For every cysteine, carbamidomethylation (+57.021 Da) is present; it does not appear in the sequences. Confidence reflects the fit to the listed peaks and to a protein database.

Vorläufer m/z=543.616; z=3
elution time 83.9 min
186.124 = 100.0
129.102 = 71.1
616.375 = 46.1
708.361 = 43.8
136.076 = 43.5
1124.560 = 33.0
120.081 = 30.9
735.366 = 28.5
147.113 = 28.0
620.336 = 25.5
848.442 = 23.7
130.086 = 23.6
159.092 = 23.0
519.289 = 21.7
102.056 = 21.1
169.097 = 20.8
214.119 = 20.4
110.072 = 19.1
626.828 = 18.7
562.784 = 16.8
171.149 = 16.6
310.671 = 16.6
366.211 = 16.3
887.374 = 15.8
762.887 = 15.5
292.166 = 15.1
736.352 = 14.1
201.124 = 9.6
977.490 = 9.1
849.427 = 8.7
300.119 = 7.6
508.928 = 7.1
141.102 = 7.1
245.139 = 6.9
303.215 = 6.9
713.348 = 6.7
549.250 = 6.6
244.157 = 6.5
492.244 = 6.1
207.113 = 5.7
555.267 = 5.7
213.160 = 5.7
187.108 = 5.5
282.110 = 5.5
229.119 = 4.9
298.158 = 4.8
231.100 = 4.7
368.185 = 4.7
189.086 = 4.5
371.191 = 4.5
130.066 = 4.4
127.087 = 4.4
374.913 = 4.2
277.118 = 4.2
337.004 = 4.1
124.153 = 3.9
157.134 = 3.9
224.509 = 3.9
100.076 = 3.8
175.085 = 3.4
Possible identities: {"NVYKFELDTSERK": 0.99}
Molecular formula: C72H113N19O24
Calculated monoisotopic mass: 1627.8206 Da
Explained intensity: 66%
Bonds covered: 10 of 12
Protein: Dolichyl-diphosphooligosaccharide--protein glycosyltransferase subunit 2 (RPN2, P04844)
Organism: Homo sapiens
Precursor neutral mass: 1627.826 Da
Residues whose order the peaks leave open: N1-V2, S10-E11
Labelled peaks: a2+ 186.124; y1-H2O+ 129.102; y11++ 708.361; imm. Y 136.076; y9+ 1124.560; imm. F 120.081; y6+ 735.366; y1+ 147.113; y5+ 620.336; y7+ 848.442; y1-NH3+ 130.086; y4+ 519.289; imm. E 102.056; b2+ 214.119; y10++ 626.828; y9++ 562.784; y5++ 310.671; int YK 292.166; int LD-CO 201.124; y8+ 977.490; y2+ 303.215; int LD 229.119; y6++ 368.185; int TS 189.086; int FE 277.118

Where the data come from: Sample source (organism): Homo sapiens. Sample details: method: Q Exactive, LC-MS/MS. Proteins were subjected to digestion with trypsin. The method of fragmentation was HCD.